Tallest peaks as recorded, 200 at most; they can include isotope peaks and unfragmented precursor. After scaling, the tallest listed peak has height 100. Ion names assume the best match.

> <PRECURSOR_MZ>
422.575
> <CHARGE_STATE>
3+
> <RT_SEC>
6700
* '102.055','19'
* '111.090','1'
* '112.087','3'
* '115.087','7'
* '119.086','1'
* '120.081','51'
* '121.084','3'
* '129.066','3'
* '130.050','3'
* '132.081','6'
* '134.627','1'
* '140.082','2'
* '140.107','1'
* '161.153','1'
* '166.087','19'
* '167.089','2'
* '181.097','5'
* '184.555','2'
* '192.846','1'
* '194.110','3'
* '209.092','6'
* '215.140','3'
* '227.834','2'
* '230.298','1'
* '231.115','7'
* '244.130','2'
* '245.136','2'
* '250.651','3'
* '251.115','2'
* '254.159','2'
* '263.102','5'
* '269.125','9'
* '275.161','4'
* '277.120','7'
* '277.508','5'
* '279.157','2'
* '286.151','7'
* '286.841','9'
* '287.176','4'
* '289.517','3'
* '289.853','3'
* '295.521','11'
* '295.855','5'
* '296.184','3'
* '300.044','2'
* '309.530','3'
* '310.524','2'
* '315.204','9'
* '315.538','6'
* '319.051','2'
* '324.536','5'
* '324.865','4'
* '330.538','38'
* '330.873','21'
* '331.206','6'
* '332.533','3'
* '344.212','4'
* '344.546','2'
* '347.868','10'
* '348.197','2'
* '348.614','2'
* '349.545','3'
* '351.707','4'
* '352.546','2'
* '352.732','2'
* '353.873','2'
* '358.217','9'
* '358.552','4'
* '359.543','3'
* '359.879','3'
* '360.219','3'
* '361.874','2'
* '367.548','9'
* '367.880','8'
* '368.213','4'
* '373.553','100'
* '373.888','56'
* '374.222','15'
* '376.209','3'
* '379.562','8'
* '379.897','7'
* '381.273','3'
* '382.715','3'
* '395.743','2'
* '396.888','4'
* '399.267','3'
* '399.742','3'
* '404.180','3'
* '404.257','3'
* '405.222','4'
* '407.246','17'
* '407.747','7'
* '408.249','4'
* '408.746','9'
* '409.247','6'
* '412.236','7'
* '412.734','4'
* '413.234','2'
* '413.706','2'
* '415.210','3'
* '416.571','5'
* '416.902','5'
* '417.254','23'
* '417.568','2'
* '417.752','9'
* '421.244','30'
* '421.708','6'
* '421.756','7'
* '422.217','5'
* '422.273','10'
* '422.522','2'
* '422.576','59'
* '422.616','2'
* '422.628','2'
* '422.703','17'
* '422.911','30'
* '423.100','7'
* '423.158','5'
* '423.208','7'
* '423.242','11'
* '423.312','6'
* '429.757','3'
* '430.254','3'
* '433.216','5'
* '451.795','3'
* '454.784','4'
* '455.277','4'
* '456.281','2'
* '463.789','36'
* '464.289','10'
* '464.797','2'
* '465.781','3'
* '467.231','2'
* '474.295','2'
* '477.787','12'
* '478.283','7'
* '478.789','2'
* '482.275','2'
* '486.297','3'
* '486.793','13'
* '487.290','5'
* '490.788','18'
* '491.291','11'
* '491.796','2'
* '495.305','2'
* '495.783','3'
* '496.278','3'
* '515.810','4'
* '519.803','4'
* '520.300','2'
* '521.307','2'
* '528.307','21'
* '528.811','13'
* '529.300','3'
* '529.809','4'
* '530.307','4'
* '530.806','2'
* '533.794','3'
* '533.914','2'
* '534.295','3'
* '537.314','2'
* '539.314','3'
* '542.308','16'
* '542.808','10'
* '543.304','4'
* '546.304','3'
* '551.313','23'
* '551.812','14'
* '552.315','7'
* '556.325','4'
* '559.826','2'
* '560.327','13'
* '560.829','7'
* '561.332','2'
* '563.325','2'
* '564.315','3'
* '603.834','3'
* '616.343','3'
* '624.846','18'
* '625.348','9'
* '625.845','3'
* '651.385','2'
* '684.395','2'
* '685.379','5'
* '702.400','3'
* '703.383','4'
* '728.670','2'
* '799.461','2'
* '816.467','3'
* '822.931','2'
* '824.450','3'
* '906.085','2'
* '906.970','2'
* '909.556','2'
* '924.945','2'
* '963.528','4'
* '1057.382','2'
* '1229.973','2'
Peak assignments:
* 166.087 = y1 +F
* 564.315 = y4 +RLE
* 417.254 = y6++ +LR
* 490.788 = y7++ +F
* 379.562 = y8+++ +R
* 286.151 = b2 +ER
* 433.216 = b3 +F
* 546.304 = b4 +L
* 702.400 = b5 +R
* 351.707 = b5++
* 429.757 = b6++ +R
* 486.297 = b7++ +L
* 277.120 = y2-H2O
* 703.383 = y5-NH3
* 816.467 = y6-NH3
* 482.275 = y7-NH3++
* 560.327 = y8-NH3++
* 269.125 = b2-NH3
* 415.210 = b3-H2O
* 684.395 = b5-H2O
* 685.379 = b5-NH3
* 477.787 = b7-NH3++
* 542.308 = b8-NH3++
* 102.055 = a1
* 405.222 = a3
* 416.571 = p-H2O+++
* 416.902 = p-NH3+++
* 422.576 = p+++
* 112.087 = imm. R-NH3
* 120.081 = imm. F
* 121.084 = imm. F iso1
* 167.089 = y1 iso1
* 379.897 = y8+++ iso1
* 417.752 = y6++ iso1
* 491.291 = y7++ iso1
* 491.796 = y7++ iso2
* 542.808 = b8-NH3++ iso1
* 560.829 = y8-NH3++ iso1
* 561.332 = y8-NH3++ iso2
Top hit: ERFLRRLEF
Probability correct: 0.99
Close rivals: none found
PTMs: none | Elemental formula: C58H92N18O14 | Calculated mass: 1264.7040 Da | Matched intensity: 27% | Bonds covered: 8 of 8 | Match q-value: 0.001 | Protein: Rho family-interacting cell polarization regulator 1 (RIPOR1, Q6ZS17) | Protein's organism: Homo sapiens

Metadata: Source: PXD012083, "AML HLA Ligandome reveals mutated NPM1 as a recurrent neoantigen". Organism: Homo sapiens. Conditions of this sample: material: peripheral blood mononuclear cells; clinical group: acute myeloid leukemia; extract: HLA-bound peptides (immunoprecipitation). Proteolytic digestion was not part of the sample preparation. The spectra were recorded with HCD fragmentation.